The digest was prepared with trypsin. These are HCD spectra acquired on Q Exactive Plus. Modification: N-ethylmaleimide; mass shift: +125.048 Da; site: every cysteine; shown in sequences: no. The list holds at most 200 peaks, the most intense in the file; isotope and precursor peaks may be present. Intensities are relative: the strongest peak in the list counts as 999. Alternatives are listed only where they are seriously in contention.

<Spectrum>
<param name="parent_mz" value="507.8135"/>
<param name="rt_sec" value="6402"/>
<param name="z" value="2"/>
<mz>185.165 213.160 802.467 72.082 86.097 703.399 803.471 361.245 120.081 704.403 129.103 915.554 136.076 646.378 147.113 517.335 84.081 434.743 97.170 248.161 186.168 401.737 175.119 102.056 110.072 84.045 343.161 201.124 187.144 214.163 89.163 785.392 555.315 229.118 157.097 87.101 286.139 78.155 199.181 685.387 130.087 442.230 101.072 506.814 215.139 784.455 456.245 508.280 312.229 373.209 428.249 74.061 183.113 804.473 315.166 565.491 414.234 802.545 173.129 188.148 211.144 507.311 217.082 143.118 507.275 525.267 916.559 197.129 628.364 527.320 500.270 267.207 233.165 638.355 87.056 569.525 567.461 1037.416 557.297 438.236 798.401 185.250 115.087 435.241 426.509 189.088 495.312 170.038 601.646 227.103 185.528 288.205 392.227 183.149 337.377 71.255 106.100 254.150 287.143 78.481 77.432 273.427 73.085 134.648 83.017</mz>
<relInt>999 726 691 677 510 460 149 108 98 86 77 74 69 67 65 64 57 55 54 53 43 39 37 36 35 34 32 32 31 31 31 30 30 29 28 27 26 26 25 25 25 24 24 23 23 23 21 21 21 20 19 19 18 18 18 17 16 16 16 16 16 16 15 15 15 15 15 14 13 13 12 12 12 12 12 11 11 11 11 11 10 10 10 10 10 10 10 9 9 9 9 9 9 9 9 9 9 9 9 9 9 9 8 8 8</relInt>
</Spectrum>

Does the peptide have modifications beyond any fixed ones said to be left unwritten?
No, there is none to report.

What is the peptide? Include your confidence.
VLVGEGVLTK
Reliability: almost certain, 99%

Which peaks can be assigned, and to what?
147.113 = y1, 248.161 = y2, 361.245 = y3, 517.335 = y5, 646.378 = y6, 703.399 = y7, 802.467 = y8, 401.737 = y8++, 915.554 = y9, 213.160 = b2, 312.229 = b3, 555.315 = b6, 129.103 = y1-H2O, 130.087 = y1-NH3, 628.364 = y6-H2O, 685.387 = y7-H2O, 784.455 = y8-H2O, 185.165 = a2, 527.320 = a6, 157.097 = int. VG, 187.144 = int. LT-CO, 197.129 = int. LT-H2O, 215.139 = int. LT, 286.139 = int. VGE, 343.161 = int. VGEG, 72.082 = V immonium, 74.061 = T immonium, 84.045 = E-H2O immonium, 84.081 = K-NH3 immonium, 86.097 = L/I immonium, 102.056 = E immonium, 73.085 = V immonium M+1, 87.101 = L/I immonium M+1, 186.168 = a2 M+1, 214.163 = b2 M+1, 287.143 = int. VGE M+1, 704.403 = y7 M+1, 803.471 = y8 M+1, 804.473 = y8 M+2, 916.559 = y9 M+1

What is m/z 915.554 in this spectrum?
mz=915.554; ion=y9; description=the last 9 residues (LVGEGVLTK), charge 1+

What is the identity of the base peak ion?
m/z 185.165 is assigned as a2, that is, the first 2 residues (VL), charge 1+, minus CO.